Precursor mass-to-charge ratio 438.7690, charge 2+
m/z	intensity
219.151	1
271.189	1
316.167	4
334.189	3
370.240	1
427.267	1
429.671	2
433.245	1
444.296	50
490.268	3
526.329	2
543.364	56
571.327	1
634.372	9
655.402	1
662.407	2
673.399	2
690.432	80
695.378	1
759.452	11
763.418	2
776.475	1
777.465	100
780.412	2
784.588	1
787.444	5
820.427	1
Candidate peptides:
- VSFVGVLR - firm
Mods: none
Molecular formula: C41H69N11O10
Precursor error: +0.6 ppm
Share of listed intensity explained: 89%
Bond coverage: 5 of 7
Order taken from the database: V6-R8
What each peak is: 316.167 is b3-18, 427.267 is y4-17, 433.245 is b4, 444.296 is y4, 490.268 is b5, 543.364 is y5, 571.327 is b6-18, 690.432 is y6, 759.452 is y7-18, 777.465 is y7

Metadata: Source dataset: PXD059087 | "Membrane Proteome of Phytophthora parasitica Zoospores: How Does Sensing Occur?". The sample derives from Phytophthora nicotianae. Experimental condition: material: zoospore flagella membrane fraction; time: zoospore stage; medium: V8 liquid medium, then 2% water agar for 7 days, zoospores released in water; extract: membrane-enriched (Mem-PER), SDS-PAGE gel band in-gel tryptic digest. Digested with trypsin. MS/MS acquired on timsTOF Pro.